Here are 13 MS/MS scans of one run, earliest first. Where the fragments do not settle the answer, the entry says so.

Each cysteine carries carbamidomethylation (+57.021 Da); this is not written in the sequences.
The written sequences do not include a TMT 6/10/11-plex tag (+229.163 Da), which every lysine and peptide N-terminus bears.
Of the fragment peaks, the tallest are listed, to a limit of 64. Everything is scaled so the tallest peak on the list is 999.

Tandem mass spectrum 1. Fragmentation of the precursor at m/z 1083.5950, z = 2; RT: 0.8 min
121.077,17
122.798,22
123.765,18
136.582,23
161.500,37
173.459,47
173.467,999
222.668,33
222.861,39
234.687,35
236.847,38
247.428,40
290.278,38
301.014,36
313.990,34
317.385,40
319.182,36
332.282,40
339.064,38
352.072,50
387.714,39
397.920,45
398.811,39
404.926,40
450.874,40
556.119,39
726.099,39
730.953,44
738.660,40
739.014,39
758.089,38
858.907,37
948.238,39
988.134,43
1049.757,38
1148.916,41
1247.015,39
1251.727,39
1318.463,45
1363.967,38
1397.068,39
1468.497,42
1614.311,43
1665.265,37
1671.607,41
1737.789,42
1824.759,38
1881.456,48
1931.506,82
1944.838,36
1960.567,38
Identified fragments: none made
Putative peptide: unidentified

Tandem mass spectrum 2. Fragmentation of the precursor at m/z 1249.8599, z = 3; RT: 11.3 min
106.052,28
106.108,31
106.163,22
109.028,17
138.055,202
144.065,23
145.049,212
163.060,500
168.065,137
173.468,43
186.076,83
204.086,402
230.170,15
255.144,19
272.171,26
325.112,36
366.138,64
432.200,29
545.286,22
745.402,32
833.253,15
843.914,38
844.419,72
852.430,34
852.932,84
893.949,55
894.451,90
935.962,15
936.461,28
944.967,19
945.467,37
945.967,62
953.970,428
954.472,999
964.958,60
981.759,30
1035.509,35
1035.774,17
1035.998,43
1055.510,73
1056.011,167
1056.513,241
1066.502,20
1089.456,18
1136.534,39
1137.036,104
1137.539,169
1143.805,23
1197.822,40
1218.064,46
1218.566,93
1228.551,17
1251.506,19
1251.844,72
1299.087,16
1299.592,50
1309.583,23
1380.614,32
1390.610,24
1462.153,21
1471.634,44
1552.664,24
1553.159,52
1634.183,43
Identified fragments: none made
Putative peptide: unidentified

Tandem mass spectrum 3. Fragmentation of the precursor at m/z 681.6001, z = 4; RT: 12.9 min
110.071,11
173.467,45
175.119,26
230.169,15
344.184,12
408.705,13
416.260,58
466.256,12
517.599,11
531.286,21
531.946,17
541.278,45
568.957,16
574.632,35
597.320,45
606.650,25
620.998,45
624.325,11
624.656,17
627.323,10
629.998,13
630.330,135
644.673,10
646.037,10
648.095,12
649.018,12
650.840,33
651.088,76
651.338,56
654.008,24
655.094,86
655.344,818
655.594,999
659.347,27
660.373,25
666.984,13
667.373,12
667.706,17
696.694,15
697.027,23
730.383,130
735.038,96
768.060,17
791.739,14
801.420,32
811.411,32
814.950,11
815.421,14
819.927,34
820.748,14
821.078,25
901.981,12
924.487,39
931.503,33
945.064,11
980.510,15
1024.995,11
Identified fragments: none made
Putative peptide: unknown

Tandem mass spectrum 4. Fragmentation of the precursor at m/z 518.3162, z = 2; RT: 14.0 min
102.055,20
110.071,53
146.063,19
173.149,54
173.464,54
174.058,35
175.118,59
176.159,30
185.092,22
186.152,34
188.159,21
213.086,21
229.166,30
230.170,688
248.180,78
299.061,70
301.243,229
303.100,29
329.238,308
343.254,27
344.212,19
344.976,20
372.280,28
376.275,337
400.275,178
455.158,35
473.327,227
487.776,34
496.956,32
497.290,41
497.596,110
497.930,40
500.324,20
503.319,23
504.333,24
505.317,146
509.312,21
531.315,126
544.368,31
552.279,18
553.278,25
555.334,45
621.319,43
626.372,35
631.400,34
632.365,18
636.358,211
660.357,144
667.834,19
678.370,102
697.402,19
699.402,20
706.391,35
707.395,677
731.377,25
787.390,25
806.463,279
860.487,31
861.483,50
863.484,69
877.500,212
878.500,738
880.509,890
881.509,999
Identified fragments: none made
Putative peptide: no peptide assigned

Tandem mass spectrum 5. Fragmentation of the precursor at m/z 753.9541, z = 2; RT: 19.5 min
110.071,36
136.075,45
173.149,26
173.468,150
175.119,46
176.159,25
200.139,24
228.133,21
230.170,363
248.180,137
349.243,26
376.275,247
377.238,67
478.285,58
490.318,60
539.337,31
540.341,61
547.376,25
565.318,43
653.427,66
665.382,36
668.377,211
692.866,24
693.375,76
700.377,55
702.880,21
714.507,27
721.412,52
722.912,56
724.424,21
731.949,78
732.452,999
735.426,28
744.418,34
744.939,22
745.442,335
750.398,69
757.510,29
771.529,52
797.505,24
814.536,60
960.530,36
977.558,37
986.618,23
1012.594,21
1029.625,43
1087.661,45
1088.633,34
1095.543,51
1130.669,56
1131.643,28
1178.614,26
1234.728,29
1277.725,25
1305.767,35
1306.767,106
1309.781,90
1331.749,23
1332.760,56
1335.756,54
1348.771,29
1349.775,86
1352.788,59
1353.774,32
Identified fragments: none made
Putative peptide: unidentified

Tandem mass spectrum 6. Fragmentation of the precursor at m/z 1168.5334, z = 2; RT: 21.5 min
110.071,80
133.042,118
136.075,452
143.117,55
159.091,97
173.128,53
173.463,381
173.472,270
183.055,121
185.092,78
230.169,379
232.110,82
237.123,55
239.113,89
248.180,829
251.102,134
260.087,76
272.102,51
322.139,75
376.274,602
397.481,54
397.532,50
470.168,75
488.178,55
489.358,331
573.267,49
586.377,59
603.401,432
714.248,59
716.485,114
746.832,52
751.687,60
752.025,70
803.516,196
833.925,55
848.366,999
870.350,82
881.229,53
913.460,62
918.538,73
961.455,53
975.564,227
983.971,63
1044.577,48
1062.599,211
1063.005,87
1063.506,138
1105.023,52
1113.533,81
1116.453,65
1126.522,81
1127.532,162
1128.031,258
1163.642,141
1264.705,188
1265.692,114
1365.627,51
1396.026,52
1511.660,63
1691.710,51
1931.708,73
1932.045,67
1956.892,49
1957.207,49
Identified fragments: none made
Putative peptide: no reliable match

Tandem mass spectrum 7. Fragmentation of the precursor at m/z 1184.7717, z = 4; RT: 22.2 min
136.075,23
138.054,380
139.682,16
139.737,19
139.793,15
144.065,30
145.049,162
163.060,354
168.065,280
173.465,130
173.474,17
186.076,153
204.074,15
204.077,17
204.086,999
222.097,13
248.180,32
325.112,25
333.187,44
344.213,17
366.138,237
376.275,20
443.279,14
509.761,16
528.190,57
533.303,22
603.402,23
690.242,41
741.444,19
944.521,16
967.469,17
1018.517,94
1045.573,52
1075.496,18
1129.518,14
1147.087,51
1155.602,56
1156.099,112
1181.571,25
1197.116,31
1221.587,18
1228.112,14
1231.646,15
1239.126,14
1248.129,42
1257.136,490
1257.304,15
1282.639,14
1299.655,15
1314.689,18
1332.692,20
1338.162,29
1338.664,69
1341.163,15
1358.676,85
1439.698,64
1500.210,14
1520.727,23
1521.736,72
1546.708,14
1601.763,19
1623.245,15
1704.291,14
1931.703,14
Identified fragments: none made
Putative peptide: no reliable match

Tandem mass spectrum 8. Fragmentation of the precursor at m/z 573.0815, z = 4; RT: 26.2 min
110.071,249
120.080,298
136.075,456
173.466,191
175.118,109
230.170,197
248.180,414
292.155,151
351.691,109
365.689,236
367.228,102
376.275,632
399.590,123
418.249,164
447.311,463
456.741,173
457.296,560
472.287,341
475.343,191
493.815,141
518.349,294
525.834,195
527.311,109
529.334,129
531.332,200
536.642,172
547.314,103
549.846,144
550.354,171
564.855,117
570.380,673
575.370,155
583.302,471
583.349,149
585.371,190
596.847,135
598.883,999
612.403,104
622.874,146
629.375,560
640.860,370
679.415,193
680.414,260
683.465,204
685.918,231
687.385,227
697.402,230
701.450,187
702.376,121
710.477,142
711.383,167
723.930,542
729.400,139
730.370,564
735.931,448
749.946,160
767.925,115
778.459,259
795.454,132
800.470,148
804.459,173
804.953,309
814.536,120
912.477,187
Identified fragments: none made
Putative peptide: no confident match

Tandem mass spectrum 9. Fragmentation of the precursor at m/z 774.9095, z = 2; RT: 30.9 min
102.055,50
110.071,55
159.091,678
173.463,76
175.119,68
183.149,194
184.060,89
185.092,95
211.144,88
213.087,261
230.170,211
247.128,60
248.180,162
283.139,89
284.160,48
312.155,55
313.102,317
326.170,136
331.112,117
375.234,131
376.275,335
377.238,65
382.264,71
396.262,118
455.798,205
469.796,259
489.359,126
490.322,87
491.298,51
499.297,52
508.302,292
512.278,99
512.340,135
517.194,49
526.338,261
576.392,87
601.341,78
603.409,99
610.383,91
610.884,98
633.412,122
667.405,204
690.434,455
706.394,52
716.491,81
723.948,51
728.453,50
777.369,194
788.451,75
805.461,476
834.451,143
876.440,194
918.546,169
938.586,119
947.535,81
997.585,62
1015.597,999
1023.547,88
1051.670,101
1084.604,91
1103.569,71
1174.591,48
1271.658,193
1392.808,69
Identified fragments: none made
Putative peptide: no reliable match
Several fragments fit a peptide of similar m/z: FLLLGAGESGK (2+), giving y1 376.275, b2 490.322, b3 603.409, y5 706.394, b4 716.491, y7 834.451, y8 947.535

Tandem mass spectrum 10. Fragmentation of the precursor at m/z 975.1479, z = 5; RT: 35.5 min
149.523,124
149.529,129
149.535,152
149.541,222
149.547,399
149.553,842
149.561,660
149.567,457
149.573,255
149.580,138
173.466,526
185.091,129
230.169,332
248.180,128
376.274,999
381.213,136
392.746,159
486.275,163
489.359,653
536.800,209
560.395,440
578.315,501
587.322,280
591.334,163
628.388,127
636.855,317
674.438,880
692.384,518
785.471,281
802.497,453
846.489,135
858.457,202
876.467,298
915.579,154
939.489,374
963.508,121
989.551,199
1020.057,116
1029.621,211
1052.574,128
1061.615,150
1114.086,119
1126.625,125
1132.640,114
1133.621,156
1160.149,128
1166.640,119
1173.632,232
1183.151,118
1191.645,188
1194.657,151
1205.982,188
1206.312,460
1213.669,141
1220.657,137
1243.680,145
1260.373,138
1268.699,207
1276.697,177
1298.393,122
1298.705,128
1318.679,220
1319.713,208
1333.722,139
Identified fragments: none made
Putative peptide: unassigned

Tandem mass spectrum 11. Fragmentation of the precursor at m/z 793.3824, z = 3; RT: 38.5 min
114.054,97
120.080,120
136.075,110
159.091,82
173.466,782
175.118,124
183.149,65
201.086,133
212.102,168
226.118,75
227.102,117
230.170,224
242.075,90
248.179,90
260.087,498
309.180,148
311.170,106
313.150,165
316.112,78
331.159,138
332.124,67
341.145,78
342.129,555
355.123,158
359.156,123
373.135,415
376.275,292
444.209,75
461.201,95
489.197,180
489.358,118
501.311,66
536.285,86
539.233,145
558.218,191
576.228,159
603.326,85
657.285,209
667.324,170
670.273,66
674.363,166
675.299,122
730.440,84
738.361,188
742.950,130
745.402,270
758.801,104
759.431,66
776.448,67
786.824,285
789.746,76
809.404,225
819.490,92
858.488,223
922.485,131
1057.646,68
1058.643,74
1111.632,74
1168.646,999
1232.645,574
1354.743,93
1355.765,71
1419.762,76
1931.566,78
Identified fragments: none made
Putative peptide: no confident match

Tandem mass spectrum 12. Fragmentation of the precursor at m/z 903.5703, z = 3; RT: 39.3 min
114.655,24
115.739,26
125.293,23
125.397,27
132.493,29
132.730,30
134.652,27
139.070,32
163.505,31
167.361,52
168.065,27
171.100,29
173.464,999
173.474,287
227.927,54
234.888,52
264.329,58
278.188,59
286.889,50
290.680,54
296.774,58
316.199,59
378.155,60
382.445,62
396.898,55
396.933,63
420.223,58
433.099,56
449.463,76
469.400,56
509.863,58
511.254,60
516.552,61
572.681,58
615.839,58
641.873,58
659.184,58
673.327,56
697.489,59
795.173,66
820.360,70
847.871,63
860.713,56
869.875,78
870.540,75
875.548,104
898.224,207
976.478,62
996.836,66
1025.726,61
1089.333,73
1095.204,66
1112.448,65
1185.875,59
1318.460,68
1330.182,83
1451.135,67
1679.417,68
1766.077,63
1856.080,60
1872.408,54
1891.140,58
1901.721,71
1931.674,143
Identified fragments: none made
Putative peptide: none found

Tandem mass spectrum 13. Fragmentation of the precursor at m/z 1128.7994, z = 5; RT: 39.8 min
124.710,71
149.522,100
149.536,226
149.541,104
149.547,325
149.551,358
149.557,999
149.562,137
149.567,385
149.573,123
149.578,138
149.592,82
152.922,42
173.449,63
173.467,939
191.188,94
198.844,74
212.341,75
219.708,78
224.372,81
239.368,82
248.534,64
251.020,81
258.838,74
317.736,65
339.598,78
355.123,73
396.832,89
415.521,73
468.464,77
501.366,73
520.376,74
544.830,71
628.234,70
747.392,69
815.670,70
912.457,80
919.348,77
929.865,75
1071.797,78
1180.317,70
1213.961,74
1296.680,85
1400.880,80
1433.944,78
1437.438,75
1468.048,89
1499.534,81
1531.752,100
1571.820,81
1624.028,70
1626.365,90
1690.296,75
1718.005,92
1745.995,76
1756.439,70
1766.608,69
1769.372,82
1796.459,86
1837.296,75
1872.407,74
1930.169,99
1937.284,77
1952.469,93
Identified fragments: none made
Putative peptide: no peptide assigned

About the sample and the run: Sample from Thermochaetoides thermophila. Experimental condition: strain: CGMCC 3.17990; material: mycelium; medium: CCM medium; time: 3 days growth; temperature: 30, 50 and 55 °C mixed in one TMT set; fraction: 4. Proteins were proteolysed with trypsin. Spectra were acquired by HCD fragmentation; the instrument was Q Exactive Plus.